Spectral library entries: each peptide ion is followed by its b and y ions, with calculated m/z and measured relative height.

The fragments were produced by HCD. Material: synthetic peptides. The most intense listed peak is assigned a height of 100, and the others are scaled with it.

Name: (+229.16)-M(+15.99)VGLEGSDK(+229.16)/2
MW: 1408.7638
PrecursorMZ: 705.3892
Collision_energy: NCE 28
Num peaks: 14
376.276 100 y1
377.206 27 b1
476.274 22 b2
491.303 7 y2
533.295 5 b3
578.335 4 y3
635.356 39 y4
646.380 12 b4
764.399 18 y5
775.422 21 b5
877.483 5 y6
934.504 28 y7
1033.573 20 y8
1034.503 37 b8

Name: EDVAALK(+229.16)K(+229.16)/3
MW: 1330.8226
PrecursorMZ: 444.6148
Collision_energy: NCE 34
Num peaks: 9
245.077 19 b2
344.145 4 b3
367.270 35 y2++
376.276 17 y1
423.812 60 y3++
459.331 89 y4++
494.850 100 y5++
544.384 22 y6++
601.897 5 y7++

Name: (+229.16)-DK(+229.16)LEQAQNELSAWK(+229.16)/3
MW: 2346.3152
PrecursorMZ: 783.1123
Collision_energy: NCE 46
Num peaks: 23
345.197 52 b1
351.731 23 b2++
376.276 100 y1
408.273 17 b3++
472.794 96 b4++
536.824 90 b5++
562.355 63 y2
572.342 45 b6++
633.392 32 y3
636.372 34 b7++
693.393 25 b8++
702.455 23 b2
720.424 45 y4
757.914 9 b9++
815.539 15 b3
833.508 12 y5
944.582 27 b4
962.551 6 y6
1072.640 18 b5
1076.594 4 y7
1143.677 6 b6
1271.736 2 b7
1385.779 2 b8

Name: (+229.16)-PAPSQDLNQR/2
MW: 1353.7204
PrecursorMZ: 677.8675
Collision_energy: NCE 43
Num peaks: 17
175.119 47 y1
303.178 14 y2
327.223 7 b1
398.260 86 b2
417.220 9 y3
479.241 3 y8++
530.305 100 y4
582.345 9 b4
645.331 6 y5
710.403 7 b5
773.390 3 y6
825.430 50 b6
860.422 4 y7
938.514 4 b7
957.475 28 y8
1028.512 9 y9
1052.557 4 b8

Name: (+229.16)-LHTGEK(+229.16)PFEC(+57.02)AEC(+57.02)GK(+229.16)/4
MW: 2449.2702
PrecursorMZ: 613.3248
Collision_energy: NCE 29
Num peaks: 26
291.184 3 b3++
297.168 21 y3++
343.254 7 b1
375.566 21 b6+++
376.276 17 y1
384.216 7 b5++
407.917 7 b7+++
433.297 93 y2
456.940 14 b8+++
480.313 10 b2
499.954 31 b9+++
553.297 38 b10+++
562.845 100 b6++
576.976 17 b11+++
593.328 86 y3
619.990 17 b12+++
684.906 10 b8++
722.370 41 y4
749.427 38 b9++
767.425 7 b5
793.408 14 y5
829.442 21 b10++
842.434 7 y10++
864.961 28 b11++
929.482 28 b12++
953.438 7 y6

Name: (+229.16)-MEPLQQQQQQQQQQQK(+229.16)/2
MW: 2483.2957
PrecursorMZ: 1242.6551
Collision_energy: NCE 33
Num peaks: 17
361.211 32 b1
376.276 52 y1
490.253 100 b2
504.334 39 y2
587.306 10 b3
632.393 28 y3
700.390 34 b4
760.451 29 y4
828.449 35 b5
888.510 27 y5
956.507 26 b6
1016.569 18 y6
1084.566 11 b7
1144.627 10 y7
1212.624 10 b8
1272.686 11 y8
1340.683 18 b9

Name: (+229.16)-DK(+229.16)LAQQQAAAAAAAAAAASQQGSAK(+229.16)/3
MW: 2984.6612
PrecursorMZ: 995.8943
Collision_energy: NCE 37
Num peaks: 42
345.197 11 b1
351.731 2 b2++
376.276 31 y1
408.273 3 b3++
443.792 5 b4++
447.313 18 y2
507.821 12 b5++
534.345 14 y3
571.850 26 b6++
591.366 40 y4
635.880 65 b7++
671.398 86 b8++
706.917 100 b9++
719.425 19 y5
742.435 92 b10++
777.954 71 b11++
813.472 46 b12++
815.539 5 b3
847.484 8 y6
848.991 26 b13++
884.510 14 b14++
886.576 6 b4
920.028 6 b15++
934.516 19 y7
955.547 2 b16++
1005.553 15 y8
1014.635 6 b5
1076.590 12 y9
1142.693 5 b6
1147.627 10 y10
1218.664 7 y11
1270.752 4 b7
1289.701 6 y12
1341.789 3 b8
1360.738 4 y13
1412.826 3 b9
1431.775 3 y14
1483.863 3 b10
1502.812 2 y15
1554.900 2 b11
1573.850 1 y16
1625.938 1 b12

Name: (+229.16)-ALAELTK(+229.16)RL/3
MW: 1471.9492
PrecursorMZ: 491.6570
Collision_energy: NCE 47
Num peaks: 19
132.102 2 y1
288.203 11 y2
301.207 100 b1
323.234 2 y3++
373.758 23 y4++
414.291 100 b2
430.300 10 y5++
485.328 93 b3
494.821 1 y6++
530.340 14 y7++
586.882 5 y8++
614.371 82 b4
645.461 1 y3
727.455 11 b5
746.509 5 y4
828.503 6 b6
859.593 3 y5
988.635 2 y6
1059.672 6 y7

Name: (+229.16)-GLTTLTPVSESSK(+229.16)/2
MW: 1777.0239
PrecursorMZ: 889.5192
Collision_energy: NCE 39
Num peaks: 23
287.192 87 b1
376.276 55 y1
400.276 81 b2
463.308 38 y2
481.771 2 y7++
501.323 64 b3
550.340 57 y3
602.371 90 b4
679.382 15 y4
715.455 66 b5
766.414 40 y5
816.503 64 b6
865.483 8 y6
913.556 1 b7
962.536 100 y7
1012.624 8 b8
1063.583 29 y8
1099.656 4 b9
1176.667 10 y9
1228.699 5 b10
1277.715 8 y10
1315.731 2 b11
1378.763 5 y11

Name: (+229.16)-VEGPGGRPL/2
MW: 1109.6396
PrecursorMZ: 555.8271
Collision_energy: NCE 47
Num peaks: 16
229.155 100 y2
298.679 1 y6++
327.190 3 y7++
329.239 52 b1
385.256 3 y3
441.753 12 b7++
458.281 49 b2
490.280 1 b8++
515.303 57 b3
596.352 9 y6
612.355 3 b4
653.373 35 y7
669.377 14 b5
726.398 15 b6
782.416 10 y8
882.500 2 b7